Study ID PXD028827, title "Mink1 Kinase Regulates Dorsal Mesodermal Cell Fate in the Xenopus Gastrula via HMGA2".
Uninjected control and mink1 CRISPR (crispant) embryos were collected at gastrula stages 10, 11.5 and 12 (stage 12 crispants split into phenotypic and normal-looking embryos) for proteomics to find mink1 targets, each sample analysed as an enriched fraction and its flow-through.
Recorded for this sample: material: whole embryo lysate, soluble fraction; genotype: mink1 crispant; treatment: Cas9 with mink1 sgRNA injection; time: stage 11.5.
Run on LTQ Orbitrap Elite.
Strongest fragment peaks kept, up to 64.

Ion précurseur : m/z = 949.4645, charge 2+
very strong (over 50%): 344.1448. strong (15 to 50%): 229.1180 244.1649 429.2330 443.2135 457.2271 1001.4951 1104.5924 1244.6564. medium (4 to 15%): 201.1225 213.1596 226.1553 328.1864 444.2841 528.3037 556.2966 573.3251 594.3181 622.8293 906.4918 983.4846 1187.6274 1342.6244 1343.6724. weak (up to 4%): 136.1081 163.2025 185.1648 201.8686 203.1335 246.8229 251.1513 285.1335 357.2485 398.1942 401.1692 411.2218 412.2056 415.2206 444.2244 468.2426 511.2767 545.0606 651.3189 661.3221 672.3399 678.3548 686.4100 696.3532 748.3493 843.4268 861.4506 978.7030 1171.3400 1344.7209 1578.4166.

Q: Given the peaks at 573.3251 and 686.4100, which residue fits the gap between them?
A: The gap is 113.0849, which matches leucine or isoleucine (L/I), residue mass 113.0841.

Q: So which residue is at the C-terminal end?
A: Residue: lysine (K).

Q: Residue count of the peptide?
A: A total of 17 residues.

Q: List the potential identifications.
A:
* LDDLVGT[Phospho]PTGYIESLPK (0.99)

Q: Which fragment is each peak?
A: 244.1649 [y2], 357.2485 [y3], 444.2841 [y4], 573.3251 [y5], 686.4100 [y6], 906.4918 [y8], 1104.5924 [y10], 1342.6244 [y12], 229.1180 [b2], 344.1448 [b3], 457.2271 [b4], 556.2966 [b5], 226.1553 [y2-18], 1187.6274 [y11-98], 594.3181 [y11-98(2+)], 1244.6564 [y12-98], 622.8293 [y12-98(2+)], 696.3532 [b7-98], 201.1225 [a2], 429.2330 [a4], 528.3037 [a5], 185.1648 [LV-28 internal], 213.1596 [LV internal], 328.1864 [DLV internal], 443.2135 [DDLV internal], 661.3221 [PTGYIE internal], 444.2244 [DDLV internal M+1]

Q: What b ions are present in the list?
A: b2, b3, b4 and b5.

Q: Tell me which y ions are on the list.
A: y2, y3, y4, y5, y6, y8, y10 and y12.

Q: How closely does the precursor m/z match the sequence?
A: Against the calculated m/z of 949.4634, the error is +1.2 ppm.

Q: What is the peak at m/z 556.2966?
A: m/z 556.2966 is labelled b5, which refers to the first 5 residues (LDDLV), charge 1+.